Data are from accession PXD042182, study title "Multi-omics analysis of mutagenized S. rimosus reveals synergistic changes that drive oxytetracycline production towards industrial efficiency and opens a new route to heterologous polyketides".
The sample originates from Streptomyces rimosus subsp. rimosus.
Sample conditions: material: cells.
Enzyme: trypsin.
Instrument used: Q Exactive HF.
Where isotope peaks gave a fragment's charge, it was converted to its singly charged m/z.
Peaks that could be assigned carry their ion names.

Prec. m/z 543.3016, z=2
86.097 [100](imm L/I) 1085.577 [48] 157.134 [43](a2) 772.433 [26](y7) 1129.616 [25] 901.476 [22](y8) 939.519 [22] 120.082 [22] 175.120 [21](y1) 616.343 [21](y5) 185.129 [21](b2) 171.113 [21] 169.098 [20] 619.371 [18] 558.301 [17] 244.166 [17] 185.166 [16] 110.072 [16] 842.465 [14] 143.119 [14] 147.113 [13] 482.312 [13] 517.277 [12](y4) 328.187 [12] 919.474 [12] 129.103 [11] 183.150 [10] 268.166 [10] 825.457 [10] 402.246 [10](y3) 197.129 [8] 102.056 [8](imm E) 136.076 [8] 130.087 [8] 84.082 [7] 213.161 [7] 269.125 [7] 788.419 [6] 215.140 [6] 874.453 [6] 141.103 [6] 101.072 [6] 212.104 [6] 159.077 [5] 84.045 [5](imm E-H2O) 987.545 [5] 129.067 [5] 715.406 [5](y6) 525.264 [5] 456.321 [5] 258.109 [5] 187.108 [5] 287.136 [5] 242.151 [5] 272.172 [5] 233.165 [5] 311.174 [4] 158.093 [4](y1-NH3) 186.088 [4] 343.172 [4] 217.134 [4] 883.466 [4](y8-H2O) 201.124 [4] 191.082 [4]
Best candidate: ALEGVVDNIR
Posterior probability: 0.99
Alternatives: none
Elemental formula: C46H80N14O16
Monoisotopic mass: 1084.5877 Da
Explained intensity: 37%
Bond coverage: 7 of 9
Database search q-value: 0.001
Neutral mass: 1084.589 Da